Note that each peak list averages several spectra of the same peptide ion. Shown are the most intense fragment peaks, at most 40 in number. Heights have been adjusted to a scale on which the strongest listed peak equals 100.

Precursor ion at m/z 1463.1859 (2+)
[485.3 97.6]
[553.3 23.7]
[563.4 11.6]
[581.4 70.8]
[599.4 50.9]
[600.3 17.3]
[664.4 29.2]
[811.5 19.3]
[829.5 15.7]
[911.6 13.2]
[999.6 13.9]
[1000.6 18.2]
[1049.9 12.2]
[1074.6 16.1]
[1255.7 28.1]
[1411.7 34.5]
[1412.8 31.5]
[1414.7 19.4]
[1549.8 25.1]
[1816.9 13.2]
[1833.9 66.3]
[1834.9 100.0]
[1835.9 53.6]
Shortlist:
- DNLAALMVTYPSTHGVYEEGIDEIC(+57.02)K (90%)
Modified residues: carbamidomethylation on C25
Elemental formula: C127H197N31O44S2
Monoisotopic mass: 2924.3572 Da
Share of listed intensity explained: 55%
Bonds covered: 6 of 25
Assignments:
[485.3 97.6] [b5]
[553.3 23.7] [?]
[563.4 11.6] [?]
[581.4 70.8] [b6-NH3]
[599.4 50.9] [?]
[600.3 17.3] [?]
[664.4 29.2] [y5]
[811.5 19.3] [b8-NH3]
[829.5 15.7] [?]
[911.6 13.2] [b9-H2O]
[999.6 13.9] [?]
[1000.6 18.2] [?]
[1049.9 12.2] [y18(2+)]
[1074.6 16.1] [b10-H2O]
[1255.7 28.1] [y10]
[1411.7 34.5] [y12]
[1412.8 31.5] [y12 isotope]
[1414.7 19.4] [?]
[1549.8 25.1] [?]
[1816.9 13.2] [b17-NH3 or y16-NH3]
[1833.9 66.3] [y16]
[1834.9 100.0] [?]
[1835.9 53.6] [?]

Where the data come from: The origin of the sample is Zea mays. Fragmentation type: HCD. Fragment masses are of low resolution, good to about 0.5 m/z.